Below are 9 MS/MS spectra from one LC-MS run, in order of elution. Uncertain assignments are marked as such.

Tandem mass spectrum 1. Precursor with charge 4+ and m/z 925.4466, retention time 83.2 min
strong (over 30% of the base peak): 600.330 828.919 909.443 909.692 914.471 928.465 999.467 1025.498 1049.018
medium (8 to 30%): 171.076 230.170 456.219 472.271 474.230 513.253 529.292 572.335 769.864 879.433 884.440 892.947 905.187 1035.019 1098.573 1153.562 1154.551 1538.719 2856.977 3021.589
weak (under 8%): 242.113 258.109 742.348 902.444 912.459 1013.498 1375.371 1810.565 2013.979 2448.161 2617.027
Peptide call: (+229.16)-GANGAP(+15.99)GNDGAK(+229.16)GDAGAP(+15.99)GAP(+15.99)GSQGAP(+15.99)GLQGM(+15.99)P(+15.99)GER
Probability correct: 40%
Alternatives: none found
Identified fragments: 909.692 p-CH4SO(4+) isotope | 909.443 p-CH4SO(4+) | 999.467 b9 | 1025.498 y10-CH4SO | 928.465 b17(2+) | 600.330 b5 | 1049.018 b20(2+) | 828.919 b14(2+) | 892.947 b16(2+) | 474.230 y4 | 1153.562 y12-CH4SO | 529.292 b4 | 1538.719 y16-CH4SO | 572.335 a5 | 456.219 y4-H2O | 230.170 whole tag | 472.271 b3 | 884.440 b8 | 1013.498 b19(2+) | 742.348 y7-CH4SO | 242.113 internal GAP(+15.99) | 258.109 internal P(+15.99)GS

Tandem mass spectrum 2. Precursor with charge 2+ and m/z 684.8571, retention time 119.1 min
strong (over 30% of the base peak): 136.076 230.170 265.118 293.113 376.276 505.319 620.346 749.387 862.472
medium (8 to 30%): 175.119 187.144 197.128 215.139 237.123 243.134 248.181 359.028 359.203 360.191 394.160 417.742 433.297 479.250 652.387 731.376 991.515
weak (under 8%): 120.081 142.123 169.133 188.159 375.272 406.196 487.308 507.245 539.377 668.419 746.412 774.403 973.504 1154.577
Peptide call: LTYEIEDEK(+229.16)
Probability correct: 99%
Alternatives: none found
Identified fragments: 136.076 imm(Y) | 376.276 y1 | 505.319 y2 | 230.170 whole tag | 749.387 y4 | 862.472 y5 | 265.118 internal TY | 620.346 y3 | 293.113 internal YE | 360.191 b3-H2O | 215.139 b2 | 237.123 internal TY-CO | 731.376 y4-H2O | 394.160 internal TYE | 197.128 b2-H2O | 991.515 y6 | 187.144 a2 | 479.250 a4 | 243.134 internal EI | 507.245 b4 | 487.308 y2-H2O | 1154.577 y7 | 973.504 y6-H2O | 406.196 internal YEI

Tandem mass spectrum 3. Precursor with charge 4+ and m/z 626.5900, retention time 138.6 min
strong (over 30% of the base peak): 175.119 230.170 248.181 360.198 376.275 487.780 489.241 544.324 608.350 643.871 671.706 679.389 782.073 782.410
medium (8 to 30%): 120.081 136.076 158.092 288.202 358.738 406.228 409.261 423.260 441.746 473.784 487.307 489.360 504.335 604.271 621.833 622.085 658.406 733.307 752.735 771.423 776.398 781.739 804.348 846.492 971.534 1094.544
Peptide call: (+229.16)-K(+229.16)EEELQAALARAEDEGGAR isolated at M+2
Probability correct: 99%
Alternatives: none found
Identified fragments: 230.170 whole tag | 489.241 y5 | 608.350 b6(2+) | 175.119 y1 | 487.780 b4(2+) | 643.871 b7(2+) | 679.389 b8(2+) | 360.198 y4 | 544.324 b5(2+) | 671.706 b14(3+) | 423.260 b3(2+) | 804.348 y8 | 158.092 y1-NH3 | 604.271 y6 | 752.735 b17(3+) | 621.833 p-NH3(4+) | 358.738 b2(2+) | 622.085 p-NH3(4+) isotope | 733.307 y7

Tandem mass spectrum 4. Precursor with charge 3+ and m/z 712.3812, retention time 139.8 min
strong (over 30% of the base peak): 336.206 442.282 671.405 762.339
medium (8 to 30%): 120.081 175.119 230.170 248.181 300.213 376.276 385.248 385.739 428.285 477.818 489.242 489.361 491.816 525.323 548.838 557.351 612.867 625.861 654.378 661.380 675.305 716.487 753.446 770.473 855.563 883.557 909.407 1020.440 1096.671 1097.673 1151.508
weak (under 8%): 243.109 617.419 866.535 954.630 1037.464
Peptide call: (+229.16)-RIGDVLVNQFSGENAER isolated at M+2
Probability correct: 99%
Alternatives: none found
Identified fragments: 336.206 b4(2+) | 762.339 y7 | 442.282 b6(2+) | 671.405 b4 | 909.407 y8 | 175.119 y1 | 230.170 whole tag | 883.557 b6 | 548.838 b8(2+) | 654.378 b4-NH3 | 675.305 y6 | 385.739 b5(2+) | 1151.508 y10 | 491.816 b7(2+) | 770.473 b5 | 489.242 y4 | 120.081 imm(F) | 612.867 b9(2+) | 855.563 a6 | 753.446 b5-NH3 | 1097.673 b8 isotope | 1096.671 b8 | 1020.440 y9-NH3 | 1037.464 y9 | 243.109 internal NQ | 866.535 b6-NH3

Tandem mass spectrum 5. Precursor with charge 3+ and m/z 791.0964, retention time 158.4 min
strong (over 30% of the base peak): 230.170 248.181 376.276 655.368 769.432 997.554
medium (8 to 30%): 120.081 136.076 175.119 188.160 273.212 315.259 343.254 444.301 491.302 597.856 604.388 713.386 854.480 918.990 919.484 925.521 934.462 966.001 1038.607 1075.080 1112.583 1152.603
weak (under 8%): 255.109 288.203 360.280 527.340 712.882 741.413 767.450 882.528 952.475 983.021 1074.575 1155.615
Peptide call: (+229.16)-LTM(+15.99)QNLN(+0.98)DRLASYLDK(+229.16) isolated at M+1
Probability correct: 90%
Alternatives: none found
Identified fragments: 655.368 y9(2+) | 230.170 whole tag | 376.276 y1 | 769.432 y11(2+) | 997.554 b7-CH4SO | 597.856 y8(2+) | 343.254 b1 | 444.301 b2 | 315.259 a1 | 491.302 y2 | 136.076 imm(Y) | 604.388 y3 | 713.386 y10(2+) isotope | 854.480 y5 | 1038.607 y7 | 925.521 y6 | 1112.583 b8-CH4SO | 767.450 y4 | 712.882 y10(2+) | 882.528 b6-CH4SO | 527.340 b3-CH4SO

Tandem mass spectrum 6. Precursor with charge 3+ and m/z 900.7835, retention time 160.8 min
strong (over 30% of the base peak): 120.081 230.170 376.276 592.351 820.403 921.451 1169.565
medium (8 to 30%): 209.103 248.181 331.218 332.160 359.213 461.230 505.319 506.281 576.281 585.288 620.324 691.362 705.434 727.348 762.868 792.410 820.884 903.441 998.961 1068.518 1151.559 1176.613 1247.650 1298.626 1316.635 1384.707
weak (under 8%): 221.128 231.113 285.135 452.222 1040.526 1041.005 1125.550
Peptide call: (+229.16)-EFNAETFTFHAD(-18.01)IC(+57.02)TLSEK(+229.16)
Probability correct: 85%
Alternatives: none found
Identified fragments: 592.351 y3 | 820.403 b5 | 230.170 whole tag | 376.276 y1 | 120.081 imm(F) | 921.451 b6 | 1169.565 b8 | 505.319 y2 | 1151.559 b8-H2O | 691.362 b4 | 1247.650 y9 | 620.324 b3 | 359.213 b1 | 1176.613 y8 | 1068.518 b7 | 1316.635 b9 | 903.441 b6-H2O | 1298.626 b9-H2O | 727.348 b10(2+) | 762.868 b11(2+) | 1384.707 y10 | 705.434 y4 | 331.218 a1 | 506.281 b2 | 209.103 internal HA | 792.410 a5 | 1041.005 y16(2+) | 285.135 internal FH | 1040.526 a7

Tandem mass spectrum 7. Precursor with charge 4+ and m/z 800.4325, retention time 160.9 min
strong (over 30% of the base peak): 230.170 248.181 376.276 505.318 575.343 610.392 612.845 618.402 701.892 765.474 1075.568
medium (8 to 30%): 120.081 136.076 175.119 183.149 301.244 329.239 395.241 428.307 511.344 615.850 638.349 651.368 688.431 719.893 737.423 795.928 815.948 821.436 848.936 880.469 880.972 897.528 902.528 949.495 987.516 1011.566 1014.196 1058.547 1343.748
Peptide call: (+229.16)-VVM(+15.99)ITGDNPLTAC(+57.02)HVAQELHFIEK(+229.16) isolated at M+2
Probability correct: 90%
Alternatives: none found
Identified fragments: 230.170 whole tag | 376.276 y1 | 765.474 y4 | 618.402 y3 | 505.318 y2 | 575.343 b3 | 1075.568 b8 | 428.307 b2 | 329.239 b1 | 902.528 y5 | 1011.566 b8-CH4SO | 120.081 imm(F) | 688.431 b4 | 301.244 a1 | 897.528 b7-CH4SO | 1058.547 b8-NH3 | 511.344 b3-CH4SO | 1343.748 y9

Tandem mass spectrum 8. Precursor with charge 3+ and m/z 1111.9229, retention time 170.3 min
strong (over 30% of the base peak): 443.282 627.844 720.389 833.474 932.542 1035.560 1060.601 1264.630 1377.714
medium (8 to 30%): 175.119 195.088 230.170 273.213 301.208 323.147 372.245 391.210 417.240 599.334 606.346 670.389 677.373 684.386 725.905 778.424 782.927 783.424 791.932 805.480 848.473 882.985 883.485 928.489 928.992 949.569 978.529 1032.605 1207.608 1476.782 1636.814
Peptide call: (+229.16)-AAAYNLVQHGITNLC(+57.02)VIGGDGSLTGANIFR isolated at M+2
Probability correct: 99%
Alternatives: none found
Identified fragments: 720.389 b5 | 833.474 b6 | 1035.560 y10 | 932.542 b7 | 627.844 b10(2+) | 1060.601 b8 | 1264.630 y13 | 443.282 b3 | 1377.714 y14 | 606.346 b4 | 791.932 b13(2+) | 684.386 b11(2+) | 372.245 b2 | 599.334 b9(2+) | 1636.814 y16 | 195.088 internal HG | 230.170 whole tag | 848.473 b14(2+) | 301.208 b1 | 725.905 b12-H2O(2+) | 1476.782 y15 | 805.480 a6 | 1207.608 y12 | 175.119 y1 | 928.992 b15(2+) isotope | 783.424 b13-NH3(2+) | 778.424 y7 | 323.147 internal QHG | 677.373 y6 | 782.927 b13-H2O(2+) | 273.213 a1 | 928.489 b15(2+) | 1032.605 a8

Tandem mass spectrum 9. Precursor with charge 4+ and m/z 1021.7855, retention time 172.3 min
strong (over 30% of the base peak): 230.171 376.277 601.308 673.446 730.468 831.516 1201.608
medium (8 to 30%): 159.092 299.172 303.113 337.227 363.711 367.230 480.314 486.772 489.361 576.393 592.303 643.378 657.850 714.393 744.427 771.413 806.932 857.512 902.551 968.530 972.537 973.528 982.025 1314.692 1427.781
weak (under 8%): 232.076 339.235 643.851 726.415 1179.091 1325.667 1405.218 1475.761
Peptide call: (+229.16)-HLYTLDGGDIINALC(+57.02)FSPNRYWLC(+57.02)AATGPSIK(+229.16) isolated at M+2
Probability correct: 99%
Alternatives: none found
Identified fragments: 601.308 b9(2+) | 673.446 y4 | 376.277 y1 | 730.468 y5 | 1201.608 b9 | 230.171 whole tag | 831.516 y6 | 806.932 b13(2+) | 480.314 b2 | 367.230 b1 | 489.361 y2 | 643.378 b3 | 972.537 b6 | 576.393 y3 | 657.850 b10(2+) | 744.427 b4 | 1314.692 b10 | 486.772 b6(2+) | 337.227 y4(2+) | 771.413 b12(2+) | 857.512 b5 | 363.711 b4-H2O(2+) | 592.303 b9-H2O(2+) | 902.551 y7 | 159.092 imm(W) | 714.393 b11(2+) | 299.172 internal INA | 303.113 internal C(+57.02)AA | 1427.781 b11 | 982.025 y15(2+) | 1325.667 b21(2+) | 232.076 internal C(+57.02)A | 1179.091 y18(2+) | 339.235 a1 | 726.415 b4-H2O

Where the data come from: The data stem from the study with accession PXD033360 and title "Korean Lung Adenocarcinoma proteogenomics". Sample from Homo sapiens. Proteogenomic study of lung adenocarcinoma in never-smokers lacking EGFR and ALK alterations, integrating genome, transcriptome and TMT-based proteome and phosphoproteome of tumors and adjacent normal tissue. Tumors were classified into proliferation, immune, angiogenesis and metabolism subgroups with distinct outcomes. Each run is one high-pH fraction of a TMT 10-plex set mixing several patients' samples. Experimental condition: material: lung tissue; clinical group: never-smoker lung adenocarcinoma without EGFR or ALK alteration; extract: tryptic peptides, high-pH reversed-phase fraction, global proteome; fraction: 23. Proteins were proteolysed with trypsin. Instrument: Q Exactive (fragmentation by HCD).